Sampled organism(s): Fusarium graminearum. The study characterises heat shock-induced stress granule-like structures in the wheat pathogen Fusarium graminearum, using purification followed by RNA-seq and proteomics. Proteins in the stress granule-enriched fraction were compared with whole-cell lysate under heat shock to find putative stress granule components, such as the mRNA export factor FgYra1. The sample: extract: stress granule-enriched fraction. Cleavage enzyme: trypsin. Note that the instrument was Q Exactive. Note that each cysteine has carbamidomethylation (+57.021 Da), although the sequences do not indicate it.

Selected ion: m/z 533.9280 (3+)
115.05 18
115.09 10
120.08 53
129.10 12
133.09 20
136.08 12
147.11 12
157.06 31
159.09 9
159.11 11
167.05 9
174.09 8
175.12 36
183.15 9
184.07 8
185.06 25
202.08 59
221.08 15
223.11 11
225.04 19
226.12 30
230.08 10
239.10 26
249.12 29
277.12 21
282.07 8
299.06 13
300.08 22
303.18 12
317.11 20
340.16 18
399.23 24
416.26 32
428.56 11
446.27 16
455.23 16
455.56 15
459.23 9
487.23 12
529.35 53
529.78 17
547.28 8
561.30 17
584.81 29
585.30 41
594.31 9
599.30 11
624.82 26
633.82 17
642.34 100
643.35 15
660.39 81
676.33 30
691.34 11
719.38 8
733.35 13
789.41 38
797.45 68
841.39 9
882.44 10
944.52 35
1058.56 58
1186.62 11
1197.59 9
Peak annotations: imm. F at 120.08, a2 at 174.09, y1 at 175.12, b2-18 at 184.07, b2-17 at 185.06, b2 at 202.08, int PQ at 226.12, int ND at 230.08, b3-17 at 300.08, y2 at 303.18, b3 at 317.11, int PQN at 340.16, y6(2+) at 399.23, y3 at 416.26, y10(3+) at 428.56, int PQNF at 487.23, y4 at 529.35, y8(2+) at 529.78, y9-17(2+) at 585.30, y10-17(2+) at 633.82, y10(2+) at 642.34, y5 at 660.39, y11-17(2+) at 691.34, y6 at 797.45, y7 at 944.52, y8 at 1058.56, y9 at 1186.62
Sequences that fit:
#1 SNDPQNFHMLLQR, probability 99%
Modified residues: none | Chemical formula: C68H106N22O21S | Precursor error: -0.1 ppm | Backbone bonds with an ion: 11 of 12 | Protein: Uncharacterized protein (FUG_LOCUS431633, A0A2H3FDT8) | Observed mass: 1598.762 Da | Order not fixed by the main ion series: S1-N2
Another precursor seems to contribute: FEIDDASLR (2+, m/z 533.27): b2 at 277.12, y4 at 446.27, y5 at 561.30, y6 at 676.33, y7 at 789.41